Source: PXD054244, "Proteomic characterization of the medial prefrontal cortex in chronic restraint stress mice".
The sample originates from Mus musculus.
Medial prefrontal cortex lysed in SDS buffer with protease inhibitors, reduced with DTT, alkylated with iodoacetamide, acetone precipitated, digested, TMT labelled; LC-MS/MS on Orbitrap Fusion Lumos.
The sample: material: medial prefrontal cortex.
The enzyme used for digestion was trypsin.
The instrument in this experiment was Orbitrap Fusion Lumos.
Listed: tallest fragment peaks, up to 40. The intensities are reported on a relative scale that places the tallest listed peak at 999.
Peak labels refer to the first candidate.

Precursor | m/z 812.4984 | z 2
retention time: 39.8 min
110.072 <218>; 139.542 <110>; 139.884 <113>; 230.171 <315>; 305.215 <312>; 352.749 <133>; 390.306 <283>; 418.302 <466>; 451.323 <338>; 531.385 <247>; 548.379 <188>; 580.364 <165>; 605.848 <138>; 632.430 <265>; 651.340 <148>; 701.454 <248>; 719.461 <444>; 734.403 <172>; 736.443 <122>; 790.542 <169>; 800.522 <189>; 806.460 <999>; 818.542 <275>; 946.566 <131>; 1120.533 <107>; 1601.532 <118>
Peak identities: y1 +K(+304.21) 451.323, y2 +E 580.364, y4 +PE 806.460, b1 +(+304.21)-L 418.302, b2 +L 531.385, b3 +T 632.430, b4 +S 719.461, b5 +V 818.542, b4-H2O 701.454, b5-H2O 800.522, a1 390.306, a5 790.542, tag ion 305.215
Assignment: (+304.21)-LLTSVPEEK(+304.21) (high)
Chemical formula: C61[13C]14H128N12[15N]4O22
Monoisotopic mass: 1622.9740 Da
Precursor error: +5.1 ppm
Explained intensity: 69%
Bond coverage: 7 of 8
Protein: Proenkephalin-B (Pdyn, O35417)
Protein's organism: Mus musculus
Observed mass: 1622.982 Da
Order not fixed by the main ion series: P6-E7